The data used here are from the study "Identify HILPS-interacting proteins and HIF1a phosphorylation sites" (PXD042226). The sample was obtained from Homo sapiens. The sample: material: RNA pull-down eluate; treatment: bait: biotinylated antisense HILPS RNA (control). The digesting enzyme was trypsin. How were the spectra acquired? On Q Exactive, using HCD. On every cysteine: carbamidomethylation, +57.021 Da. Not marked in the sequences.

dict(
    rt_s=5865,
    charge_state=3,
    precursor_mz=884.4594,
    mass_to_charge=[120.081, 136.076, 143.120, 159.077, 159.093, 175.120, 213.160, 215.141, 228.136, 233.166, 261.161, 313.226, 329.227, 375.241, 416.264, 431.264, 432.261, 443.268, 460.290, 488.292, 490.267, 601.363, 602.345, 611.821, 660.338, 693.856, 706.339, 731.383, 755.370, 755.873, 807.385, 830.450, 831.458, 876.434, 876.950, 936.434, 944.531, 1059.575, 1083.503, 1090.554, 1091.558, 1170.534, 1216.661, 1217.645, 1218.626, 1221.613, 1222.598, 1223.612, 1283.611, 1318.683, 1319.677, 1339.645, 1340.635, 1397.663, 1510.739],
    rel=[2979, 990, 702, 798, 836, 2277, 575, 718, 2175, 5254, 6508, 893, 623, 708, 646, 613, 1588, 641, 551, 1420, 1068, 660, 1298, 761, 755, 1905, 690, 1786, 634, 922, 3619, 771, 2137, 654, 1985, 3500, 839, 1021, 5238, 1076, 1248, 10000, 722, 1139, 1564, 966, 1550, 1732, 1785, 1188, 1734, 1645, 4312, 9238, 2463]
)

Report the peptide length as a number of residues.
Residues: 23.

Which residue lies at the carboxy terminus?
Residue: arginine (R).

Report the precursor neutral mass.
2650.356 Da, obtained as 3 × (m/z − 1.00728).

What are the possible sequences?
#1 EPEQLRKLFIGGLSFETTDDSLR [probable]

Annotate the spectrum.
[(175.120, "y1"), (375.241, "y3"), (490.267, "y4"), (706.339, "y6"), (807.385, "y7"), (936.434, "y8"), (1083.503, "y9"), (1170.534, "y10"), (1283.611, "y11"), (1340.635, "y12"), (1397.663, "y13"), (1510.739, "y14"), (755.873, "y14²⁺"), (876.950, "y16-H2O²⁺"), (228.136, "int(IGG)"), (233.166, "int(LF-CO)"), (261.161, "int(LF)"), (431.264, "int(LFIG)"), (120.081, "immonium F")]